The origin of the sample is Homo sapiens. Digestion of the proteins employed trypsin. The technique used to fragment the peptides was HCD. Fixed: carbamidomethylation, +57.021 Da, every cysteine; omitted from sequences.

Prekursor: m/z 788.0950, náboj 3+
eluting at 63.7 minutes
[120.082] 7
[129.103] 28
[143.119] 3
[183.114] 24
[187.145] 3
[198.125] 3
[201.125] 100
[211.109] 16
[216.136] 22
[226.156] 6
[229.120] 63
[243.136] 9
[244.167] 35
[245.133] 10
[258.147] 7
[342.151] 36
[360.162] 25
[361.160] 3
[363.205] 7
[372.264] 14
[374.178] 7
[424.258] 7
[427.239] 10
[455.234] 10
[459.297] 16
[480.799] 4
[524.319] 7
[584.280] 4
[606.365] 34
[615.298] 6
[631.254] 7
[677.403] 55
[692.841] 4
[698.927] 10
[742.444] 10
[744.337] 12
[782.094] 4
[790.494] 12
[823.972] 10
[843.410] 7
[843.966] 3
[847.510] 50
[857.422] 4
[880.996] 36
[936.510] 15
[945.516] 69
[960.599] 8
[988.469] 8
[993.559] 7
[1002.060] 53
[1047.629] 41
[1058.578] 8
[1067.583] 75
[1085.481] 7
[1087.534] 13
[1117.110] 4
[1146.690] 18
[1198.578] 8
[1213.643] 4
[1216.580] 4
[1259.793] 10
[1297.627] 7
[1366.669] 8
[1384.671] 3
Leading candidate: EVMLENYSHLVSLGIAFSKPK 99%
Mods: none
Error: +9.7 ppm
Explained intensity: 90%
Precursor neutral mass: 2361.263 Da
Labelled peaks:
* 244.167 = y(2)
* 372.264 = y(3)
* 459.297 = y(4)
* 606.365 = y(5)
* 677.403 = y(6)
* 790.494 = y(7)
* 847.510 = y(8)
* 424.258 = y(8)++
* 960.599 = y(9)
* 480.799 = y(9)++
* 1047.629 = y(10)
* 524.319 = y(10)++
* 1146.690 = y(11)
* 1259.793 = y(12)
* 698.927 = y(13)++
* 742.444 = y(14)++
* 823.972 = y(15)++
* 880.996 = y(16)++
* 945.516 = y(17)++
* 1002.060 = y(18)++
* 1067.583 = y(19)++
* 1117.110 = y(20)++
* 229.120 = b(2)
* 360.162 = b(3)
* 1216.580 = b(10)
* 129.103 = y(1)-H2O
* 226.156 = y(2)-H2O
* 936.510 = y(17)-H2O++
* 993.559 = y(18)-NH3++
* 1058.578 = y(19)-H2O++
* 211.109 = b(2)-H2O
* 342.151 = b(3)-H2O
* 455.234 = b(4)-H2O
* 584.280 = b(5)-H2O
* 1085.481 = b(9)-H2O
* 1198.578 = b(10)-H2O
* 1297.627 = b(11)-H2O
* 1384.671 = b(12)-H2O
* 692.841 = b(12)-H2O++
* 201.125 = a(2)
* 782.094 = p-H2O+++
* 198.125 = internal-SK-H2O
* 216.136 = internal-SK
* 243.136 = internal-LE
* 245.133 = internal-ML
* 258.147 = internal-SLG
* 363.205 = internal-FSK
* 374.178 = internal-MLE
* 120.082 = imm. F